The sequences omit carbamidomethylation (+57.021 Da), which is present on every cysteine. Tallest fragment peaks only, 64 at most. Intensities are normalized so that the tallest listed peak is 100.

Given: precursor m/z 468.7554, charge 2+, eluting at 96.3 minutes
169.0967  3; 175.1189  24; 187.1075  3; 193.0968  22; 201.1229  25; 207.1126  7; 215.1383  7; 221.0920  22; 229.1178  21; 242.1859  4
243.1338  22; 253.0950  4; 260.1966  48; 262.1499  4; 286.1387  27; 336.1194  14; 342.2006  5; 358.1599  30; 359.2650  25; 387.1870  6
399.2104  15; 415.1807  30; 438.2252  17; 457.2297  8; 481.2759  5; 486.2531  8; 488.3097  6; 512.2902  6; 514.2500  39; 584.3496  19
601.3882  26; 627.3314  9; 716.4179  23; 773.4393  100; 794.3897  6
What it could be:
* YGDLEVLK, probability 0.99
Modifications: none | Formula: C43H69N9O14 | Precursor error: -0.2 ppm | Intensity explained: 73% | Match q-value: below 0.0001 | Source protein: Probable ATP-binding component of ABC transporter (PA5152, Q9HU32) | Species: Pseudomonas aeruginosa | Stretches of unproven order: L7-K8
Peaks accounted for:
169.0967  3 "?"; 175.1189  24 "?"; 187.1075  3 "?"; 193.0968  22 "a2"; 201.1229  25 "int. DL-CO"; 207.1126  7 "?"; 215.1383  7 "int. LE-CO"; 221.0920  22 "b2"; 229.1178  21 "int. DL"; 242.1859  4 "y2-H2O"
243.1338  22 "int. LE"; 253.0950  4 "?"; 260.1966  48 "y2"; 262.1499  4 "?"; 286.1387  27 "int. GDL"; 336.1194  14 "b3"; 342.2006  5 "int. LEV"; 358.1599  30 "int. DLE"; 359.2650  25 "y3"; 387.1870  6 "?"
399.2104  15 "?"; 415.1807  30 "int. GDLE"; 438.2252  17 "?"; 457.2297  8 "int. DLEV"; 481.2759  5 "?"; 486.2531  8 "?"; 488.3097  6 "y4"; 512.2902  6 "?"; 514.2500  39 "?"; 584.3496  19 "?"
601.3882  26 "y5"; 627.3314  9 "?"; 716.4179  23 "y6"; 773.4393  100 "y7"; 794.3897  6 "?"

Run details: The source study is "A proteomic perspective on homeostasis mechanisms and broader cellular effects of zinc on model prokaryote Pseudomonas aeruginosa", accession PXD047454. Source species: Pseudomonas aeruginosa PAO1. Sample conditions: material: cells; medium: M9 minimal medium; time: 16 h (mid-log phase). The enzyme used for digestion was trypsin. For these measurements the instrument was Q Exactive.